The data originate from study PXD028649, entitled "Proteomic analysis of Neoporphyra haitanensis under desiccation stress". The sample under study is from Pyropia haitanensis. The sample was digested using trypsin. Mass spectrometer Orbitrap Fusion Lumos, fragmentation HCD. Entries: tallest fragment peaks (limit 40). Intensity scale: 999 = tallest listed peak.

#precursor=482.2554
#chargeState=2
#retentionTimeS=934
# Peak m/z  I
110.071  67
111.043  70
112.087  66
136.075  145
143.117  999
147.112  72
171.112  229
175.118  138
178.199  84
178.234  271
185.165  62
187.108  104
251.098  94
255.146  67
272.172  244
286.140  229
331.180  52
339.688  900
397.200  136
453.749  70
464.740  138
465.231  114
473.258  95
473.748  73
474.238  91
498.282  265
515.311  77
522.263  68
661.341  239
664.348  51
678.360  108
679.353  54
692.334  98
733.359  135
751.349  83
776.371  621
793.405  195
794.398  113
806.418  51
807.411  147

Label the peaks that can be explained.
175.118,y1
272.172,y2
515.311,y4
678.360,y5
339.688,y5++
793.405,y6
397.200,y6++
453.749,y7++
171.112,b2
286.140,b3
692.334,b6
255.146,y2-NH3
498.282,y4-NH3
661.341,y5-NH3
331.180,y5-NH3++
776.371,y6-NH3
143.117,a2
473.258,parent-H2O++
473.748,parent-NH3++
112.087,Imm-R-NH3
136.075,Imm-Y

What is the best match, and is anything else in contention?
GIDYSRPR (high)